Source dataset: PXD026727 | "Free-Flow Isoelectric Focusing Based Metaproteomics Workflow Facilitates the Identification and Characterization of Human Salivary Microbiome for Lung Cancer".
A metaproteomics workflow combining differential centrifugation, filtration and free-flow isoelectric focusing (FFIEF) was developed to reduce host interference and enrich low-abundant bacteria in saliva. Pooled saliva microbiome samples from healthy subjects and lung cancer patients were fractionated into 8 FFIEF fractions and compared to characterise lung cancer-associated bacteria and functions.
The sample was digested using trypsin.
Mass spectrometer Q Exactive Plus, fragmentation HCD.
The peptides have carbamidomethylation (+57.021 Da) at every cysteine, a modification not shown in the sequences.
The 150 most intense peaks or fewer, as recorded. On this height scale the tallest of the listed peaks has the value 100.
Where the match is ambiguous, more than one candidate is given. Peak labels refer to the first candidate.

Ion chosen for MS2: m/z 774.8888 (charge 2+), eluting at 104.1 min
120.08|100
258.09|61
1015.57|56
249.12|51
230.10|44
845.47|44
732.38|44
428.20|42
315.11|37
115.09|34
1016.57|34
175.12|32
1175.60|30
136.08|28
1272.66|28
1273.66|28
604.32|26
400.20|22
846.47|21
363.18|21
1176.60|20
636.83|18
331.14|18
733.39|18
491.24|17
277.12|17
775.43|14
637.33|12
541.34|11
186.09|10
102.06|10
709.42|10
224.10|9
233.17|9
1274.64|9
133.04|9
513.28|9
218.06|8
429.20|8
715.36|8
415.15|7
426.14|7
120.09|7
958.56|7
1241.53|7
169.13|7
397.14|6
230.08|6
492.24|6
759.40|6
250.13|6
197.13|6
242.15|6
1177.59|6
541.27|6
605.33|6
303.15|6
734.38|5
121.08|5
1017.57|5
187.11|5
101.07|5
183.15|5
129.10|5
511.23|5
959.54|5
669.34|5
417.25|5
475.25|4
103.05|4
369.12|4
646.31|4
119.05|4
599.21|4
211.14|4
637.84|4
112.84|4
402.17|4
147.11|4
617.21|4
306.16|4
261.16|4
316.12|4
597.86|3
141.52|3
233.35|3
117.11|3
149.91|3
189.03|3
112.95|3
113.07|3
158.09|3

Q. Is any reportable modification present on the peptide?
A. Negative.

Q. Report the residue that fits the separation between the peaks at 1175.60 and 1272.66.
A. Here the gap is 97.06, a match for proline (P) with its residue mass of 97.05.

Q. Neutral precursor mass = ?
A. Mass (neutral) 1547.763 Da, computed as (m/z − 1.00728) × 2.

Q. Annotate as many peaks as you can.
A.
ion	m/z
y1	175.12
y2	306.16
y3	363.18
y4	491.24
y5	604.32
y6	732.38
y7	845.47
y8	958.56
y9	1015.57
y10	1175.60
y11	1272.66
y11^2	636.83
b2	277.12
y1-17	158.09
y6-17	715.36
a2	249.12
int. QG	186.09
int. CG	218.06
int. PC-28	230.10
int. IQ	242.15
int. PC	258.09
int. PCG	315.11
int. CGL	331.14
int. PCGL	428.20
int. PCGLIQ	669.34
imm. Q	101.07
imm. E	102.06
imm. F	120.08
imm. C(cam)	133.04
imm. F+i	121.08
a2+i	250.13
int. PCG+i	316.12
int. PCGL+i	429.20
y4+i	492.24
y5+i	605.33
y11^2+i	637.33
y11^2+2i	637.84
y6+i	733.39
y7+i	846.47
y9+i	1016.57
y9+2i	1017.57
y10+i	1176.60
y10+2i	1177.59
y11+i	1273.66
y11+2i	1274.64

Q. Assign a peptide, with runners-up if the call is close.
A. FEPCGLIQLQGMR
Estimated probability: 99%